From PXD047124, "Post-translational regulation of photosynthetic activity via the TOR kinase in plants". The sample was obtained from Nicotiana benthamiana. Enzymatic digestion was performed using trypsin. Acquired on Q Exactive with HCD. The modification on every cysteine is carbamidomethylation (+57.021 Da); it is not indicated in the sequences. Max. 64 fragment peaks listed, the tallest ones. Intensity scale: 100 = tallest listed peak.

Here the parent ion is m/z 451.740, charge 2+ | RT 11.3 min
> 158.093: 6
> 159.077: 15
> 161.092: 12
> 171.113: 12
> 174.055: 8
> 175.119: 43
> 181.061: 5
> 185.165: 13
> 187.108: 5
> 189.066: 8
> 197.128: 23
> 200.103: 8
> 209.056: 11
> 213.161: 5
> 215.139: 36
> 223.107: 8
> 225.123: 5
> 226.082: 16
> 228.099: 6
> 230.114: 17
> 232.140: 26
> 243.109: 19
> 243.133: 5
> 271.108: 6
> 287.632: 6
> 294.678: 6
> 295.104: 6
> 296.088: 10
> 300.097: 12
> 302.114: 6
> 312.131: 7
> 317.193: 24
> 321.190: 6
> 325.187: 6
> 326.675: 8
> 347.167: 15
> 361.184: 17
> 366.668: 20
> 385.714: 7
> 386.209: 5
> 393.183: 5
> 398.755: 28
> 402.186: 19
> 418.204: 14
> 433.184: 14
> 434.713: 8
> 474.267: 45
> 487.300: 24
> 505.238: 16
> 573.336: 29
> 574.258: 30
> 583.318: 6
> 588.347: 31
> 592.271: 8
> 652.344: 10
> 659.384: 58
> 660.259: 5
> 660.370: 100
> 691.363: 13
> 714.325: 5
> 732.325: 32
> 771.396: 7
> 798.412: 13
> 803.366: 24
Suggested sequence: NQSVLEGR
Probability: 0.99
Also possible: none close
Mods: none | Formula: C36H63N13O14 | Explained intensity: 32% | Bond coverage: 6 of 7 | Cleavage: one end was not made by the enzyme | Order taken from the database: N1-Q2
Matched peaks: y1-NH3 (158.093), y1 (175.119), b2-NH3 (226.082), y2 (232.140), b2 (243.109), b3-H2O (312.131), y3 (361.184), y7-H2O(2+) (385.714), y4 (474.267), y5 (573.336), y6 (660.370), y7-NH3 (771.396)